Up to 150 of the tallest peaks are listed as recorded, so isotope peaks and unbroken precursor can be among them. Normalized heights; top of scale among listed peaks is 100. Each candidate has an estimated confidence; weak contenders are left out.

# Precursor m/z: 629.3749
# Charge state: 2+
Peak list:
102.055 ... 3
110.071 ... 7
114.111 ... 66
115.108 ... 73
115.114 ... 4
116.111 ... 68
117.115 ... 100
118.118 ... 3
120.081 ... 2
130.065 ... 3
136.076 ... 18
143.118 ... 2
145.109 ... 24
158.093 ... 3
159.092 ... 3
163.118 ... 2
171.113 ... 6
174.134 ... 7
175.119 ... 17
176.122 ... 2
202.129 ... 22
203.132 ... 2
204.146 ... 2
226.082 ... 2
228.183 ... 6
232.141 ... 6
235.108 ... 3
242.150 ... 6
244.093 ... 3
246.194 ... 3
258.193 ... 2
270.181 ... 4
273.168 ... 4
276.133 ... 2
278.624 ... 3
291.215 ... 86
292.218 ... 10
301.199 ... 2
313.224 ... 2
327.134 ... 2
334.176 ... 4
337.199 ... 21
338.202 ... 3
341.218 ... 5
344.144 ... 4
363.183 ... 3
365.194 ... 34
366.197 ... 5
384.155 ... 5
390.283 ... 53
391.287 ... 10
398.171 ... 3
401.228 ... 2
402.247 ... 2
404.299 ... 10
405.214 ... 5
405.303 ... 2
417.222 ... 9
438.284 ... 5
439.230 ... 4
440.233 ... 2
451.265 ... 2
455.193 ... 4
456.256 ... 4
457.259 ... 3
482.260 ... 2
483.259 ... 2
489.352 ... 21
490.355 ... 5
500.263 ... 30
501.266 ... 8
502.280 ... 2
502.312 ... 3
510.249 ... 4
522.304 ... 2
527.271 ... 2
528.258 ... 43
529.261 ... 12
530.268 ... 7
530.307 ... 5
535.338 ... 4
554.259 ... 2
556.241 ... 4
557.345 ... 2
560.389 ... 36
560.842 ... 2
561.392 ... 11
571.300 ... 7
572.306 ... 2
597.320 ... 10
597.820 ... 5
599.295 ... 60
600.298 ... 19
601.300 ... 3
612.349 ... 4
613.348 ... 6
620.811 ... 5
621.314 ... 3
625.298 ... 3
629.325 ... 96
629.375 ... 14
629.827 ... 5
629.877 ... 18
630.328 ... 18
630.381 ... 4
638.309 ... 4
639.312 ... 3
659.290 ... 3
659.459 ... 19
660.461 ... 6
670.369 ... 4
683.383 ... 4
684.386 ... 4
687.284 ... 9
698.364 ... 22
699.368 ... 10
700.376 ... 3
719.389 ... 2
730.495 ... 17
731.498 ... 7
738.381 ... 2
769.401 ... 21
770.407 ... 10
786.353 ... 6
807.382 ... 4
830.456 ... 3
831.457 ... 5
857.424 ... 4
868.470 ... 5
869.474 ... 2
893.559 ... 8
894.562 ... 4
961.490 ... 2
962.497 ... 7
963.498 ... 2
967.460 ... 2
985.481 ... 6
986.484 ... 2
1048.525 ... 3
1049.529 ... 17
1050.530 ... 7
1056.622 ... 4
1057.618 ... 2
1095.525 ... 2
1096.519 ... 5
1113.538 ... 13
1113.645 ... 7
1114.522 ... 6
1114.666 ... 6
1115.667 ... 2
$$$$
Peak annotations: 291.215 [y(1)+], 390.283 [y(2)+], 489.352 [y(3)+], 560.389 [y(4)+], 659.459 [y(5)+], 730.495 [y(6)+], 893.559 [y(7)+], 1056.622 [y(8)+], 202.129 [b(1)+], 365.194 [b(2)+], 528.258 [b(3)+], 599.295 [b(4)+], 698.364 [b(5)+], 769.401 [b(6)+], 868.470 [b(7)+], 510.249 [b(3)-H2O+], 174.134 [a(1)+], 337.199 [a(2)+], 500.263 [a(3)+], 571.300 [a(4)+], 670.369 [a(5)+], 629.375 [precursor++], 143.118 [internal AV-CO], 171.113 [internal AV], 235.108 [internal YA], 242.150 [internal AVA], 270.181 [internal VAV], 327.134 [internal YY], 334.176 [internal YAV], 341.218 [internal AVAV], 398.171 [internal YYA], 405.214 [internal YAVA], 136.076 [imm. Y], 145.109 [whole tag], 114.111 [reporter ion], 115.108 [reporter ion], 115.114 [reporter ion], 116.111 [reporter ion], 117.115 [reporter ion], 118.118 [reporter ion M+1], 203.132 [b(1)+ M+1], 292.218 [y(1)+ M+1], 338.202 [a(2)+ M+1], 366.197 [b(2)+ M+1], 391.287 [y(2)+ M+1], 490.355 [y(3)+ M+1], 501.266 [a(3)+ M+1], 529.261 [b(3)+ M+1], 530.268 [b(3)+ M+2], 561.392 [y(4)+ M+1], 572.306 [a(4)+ M+1], 600.298 [b(4)+ M+1], 601.300 [b(4)+ M+2], 629.877 [precursor++ M+1], 630.381 [precursor++ M+2], 660.461 [y(5)+ M+1], 699.368 [b(5)+ M+1], 700.376 [b(5)+ M+2], 731.498 [y(6)+ M+1], 770.407 [b(6)+ M+1], 869.474 [b(7)+ M+1], 894.562 [y(7)+ M+1], 1057.618 [y(8)+ M+1]
Match: [+144.1021]-GYYAVAVVK[+144.1021]
ID confidence: 99%
Competing matches: none found
PTMs: an iTRAQ 4-plex tag on the N-terminus and an iTRAQ 4-plex tag on K9; Precursor error: -1.6 ppm; Intensity explained: 70%; Bond coverage: 8 of 8; Observed mass: 1256.735 Da; Order not fixed by the main ion series: none

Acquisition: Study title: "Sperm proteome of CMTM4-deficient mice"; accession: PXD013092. The sample was taken from Mus musculus. Conditions of this sample: material: sperm; itraq mix: Cmtm4 knockout and wild type. The peptides come from proteins digested with trypsin. Instrument used: Q Exactive.